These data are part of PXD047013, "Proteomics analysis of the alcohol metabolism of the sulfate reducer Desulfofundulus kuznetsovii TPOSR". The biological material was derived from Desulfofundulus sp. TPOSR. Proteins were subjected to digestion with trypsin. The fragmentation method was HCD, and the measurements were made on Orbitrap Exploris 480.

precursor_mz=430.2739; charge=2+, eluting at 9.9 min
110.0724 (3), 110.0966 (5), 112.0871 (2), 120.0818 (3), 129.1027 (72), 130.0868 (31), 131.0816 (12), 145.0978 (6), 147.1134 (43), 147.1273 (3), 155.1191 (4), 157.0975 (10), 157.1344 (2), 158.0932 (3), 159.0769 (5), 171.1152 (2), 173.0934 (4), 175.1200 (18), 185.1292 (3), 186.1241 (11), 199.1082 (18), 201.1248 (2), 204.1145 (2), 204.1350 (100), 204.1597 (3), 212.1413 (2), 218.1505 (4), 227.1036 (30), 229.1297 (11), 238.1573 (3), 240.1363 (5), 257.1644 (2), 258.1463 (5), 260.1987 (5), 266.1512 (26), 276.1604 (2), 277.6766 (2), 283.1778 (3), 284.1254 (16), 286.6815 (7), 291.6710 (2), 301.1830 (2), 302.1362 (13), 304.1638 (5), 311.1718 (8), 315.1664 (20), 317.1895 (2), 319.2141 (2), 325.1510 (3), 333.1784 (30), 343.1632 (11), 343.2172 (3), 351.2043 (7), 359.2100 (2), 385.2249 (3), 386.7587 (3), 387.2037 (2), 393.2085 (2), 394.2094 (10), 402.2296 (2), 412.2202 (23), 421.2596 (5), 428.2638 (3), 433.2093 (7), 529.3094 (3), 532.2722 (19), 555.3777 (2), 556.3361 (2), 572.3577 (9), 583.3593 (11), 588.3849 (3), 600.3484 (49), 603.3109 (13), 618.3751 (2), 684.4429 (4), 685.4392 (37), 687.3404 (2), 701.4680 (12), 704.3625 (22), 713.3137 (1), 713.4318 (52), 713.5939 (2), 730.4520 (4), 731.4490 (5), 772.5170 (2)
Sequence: SALRTAIK [0.99]
Mods: none | Theoretical neutral mass: 858.5287 Da | Matched intensity: 38% | Bonds covered: 7 of 7 | Protein match: Small ribosomal subunit protein bS20 (rpsT, A0A1M6AC17) | Protein positions: 26-33 | Order not shown by the fragments: none
Assignments: 147.11 = y1; 260.20 = y2; 588.38 = y5; 701.47 = y6; 386.76 = y7++; 159.08 = b2; 428.26 = b4; 529.31 = b5; 600.35 = b6; 713.43 = b7; 129.10 = y1-H2O; 130.09 = y1-NH3; 684.44 = y6-NH3; 291.67 = b6-H2O++; 131.08 = a2; 572.36 = a6; 685.44 = a7; 112.09 = R-NH3 immonium